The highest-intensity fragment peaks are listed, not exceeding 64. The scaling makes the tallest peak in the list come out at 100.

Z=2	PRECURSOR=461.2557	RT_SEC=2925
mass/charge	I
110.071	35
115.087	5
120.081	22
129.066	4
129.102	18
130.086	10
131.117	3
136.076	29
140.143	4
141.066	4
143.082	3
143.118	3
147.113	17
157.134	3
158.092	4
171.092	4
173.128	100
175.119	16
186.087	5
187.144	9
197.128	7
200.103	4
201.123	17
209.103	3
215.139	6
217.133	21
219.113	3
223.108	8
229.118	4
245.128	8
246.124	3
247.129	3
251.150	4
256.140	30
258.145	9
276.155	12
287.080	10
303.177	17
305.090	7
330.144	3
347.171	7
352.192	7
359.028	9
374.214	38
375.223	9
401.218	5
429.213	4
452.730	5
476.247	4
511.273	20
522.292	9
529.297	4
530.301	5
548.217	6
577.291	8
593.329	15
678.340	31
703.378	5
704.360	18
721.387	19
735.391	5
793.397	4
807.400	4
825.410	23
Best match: SLQAFVEK
Confidence in the match: very high, 99%
Mods: none | Elemental formula: C42H68N10O13 | Species: Phaffia rhodozyma | Order not fixed by the main ion series: S1-L2
Annotation: 147.113 = y1, 276.155 = y2, 375.223 = y3, 522.292 = y4, 593.329 = y5, 721.387 = y6, 201.123 = b2, 129.102 = y1-18, 130.086 = y1-17, 258.145 = y2-18, 703.378 = y6-18, 704.360 = y6-17, 352.192 = y6-18^2+, 173.128 = a2, 347.171 = internal QAF, 120.081 = F immonium

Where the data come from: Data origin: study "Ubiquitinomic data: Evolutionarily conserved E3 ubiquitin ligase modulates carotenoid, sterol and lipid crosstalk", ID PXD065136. Taxonomy: Phaffia rhodozyma. Sample details: strain: CBS 6938; material: cells; time: 12 h culture; extract: K-ε-GG ubiquitin remnant peptide enrichment. The enzyme used for digestion was trypsin. MS/MS on Q Exactive HF-X, fragmentation by HCD.